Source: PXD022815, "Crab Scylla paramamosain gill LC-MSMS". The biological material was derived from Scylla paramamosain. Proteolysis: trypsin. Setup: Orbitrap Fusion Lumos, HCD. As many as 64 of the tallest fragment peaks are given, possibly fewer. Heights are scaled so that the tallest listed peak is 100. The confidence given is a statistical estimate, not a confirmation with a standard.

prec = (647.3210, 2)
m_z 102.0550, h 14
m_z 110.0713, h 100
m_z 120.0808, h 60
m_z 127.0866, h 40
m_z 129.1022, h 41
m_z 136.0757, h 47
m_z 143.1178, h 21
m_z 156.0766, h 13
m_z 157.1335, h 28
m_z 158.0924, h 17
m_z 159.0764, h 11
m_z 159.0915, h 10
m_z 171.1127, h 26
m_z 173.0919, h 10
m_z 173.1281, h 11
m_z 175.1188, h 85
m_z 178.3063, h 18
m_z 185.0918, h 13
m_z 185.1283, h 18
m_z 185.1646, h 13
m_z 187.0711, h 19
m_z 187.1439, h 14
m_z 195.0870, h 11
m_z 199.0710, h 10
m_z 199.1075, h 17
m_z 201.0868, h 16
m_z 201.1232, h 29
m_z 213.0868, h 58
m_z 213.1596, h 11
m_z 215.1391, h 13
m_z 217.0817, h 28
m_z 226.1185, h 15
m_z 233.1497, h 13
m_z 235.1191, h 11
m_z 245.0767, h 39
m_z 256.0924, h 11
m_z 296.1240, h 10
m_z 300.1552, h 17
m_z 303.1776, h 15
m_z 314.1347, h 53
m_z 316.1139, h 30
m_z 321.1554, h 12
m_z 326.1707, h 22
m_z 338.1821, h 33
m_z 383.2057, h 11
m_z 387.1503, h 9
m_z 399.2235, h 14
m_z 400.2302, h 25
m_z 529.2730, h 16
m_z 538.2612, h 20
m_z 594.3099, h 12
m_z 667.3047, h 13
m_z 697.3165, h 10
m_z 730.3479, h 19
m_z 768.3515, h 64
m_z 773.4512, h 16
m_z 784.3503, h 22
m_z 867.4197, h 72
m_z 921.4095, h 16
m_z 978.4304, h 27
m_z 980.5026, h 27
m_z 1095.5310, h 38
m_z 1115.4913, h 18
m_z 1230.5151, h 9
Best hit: TPDIVTEAEYR (confidence 0.99)
Mass error: +2.0 ppm
Explained intensity: 36%
Bond coverage: 8 of 10
Specificity: one end was not made by the enzyme
Residues whose order the peaks leave open: T1-P2, A8-E9
Peak annotations: 175.1188 = y1 | 867.4197 = y7 | 768.3515 = y6 | 314.1347 = b3 | 136.0757 = immonium Y | 1095.5310 = y9 | 338.1821 = y2 | 980.5026 = y8 | 171.1127 = a2 | 326.1707 = internal-PDI | 538.2612 = y4 | 158.0924 = y1-NH3 | 199.1075 = b2 | 102.0550 = immonium E | 667.3047 = y5 | 321.1554 = y2-NH3 | 296.1240 = b3-H2O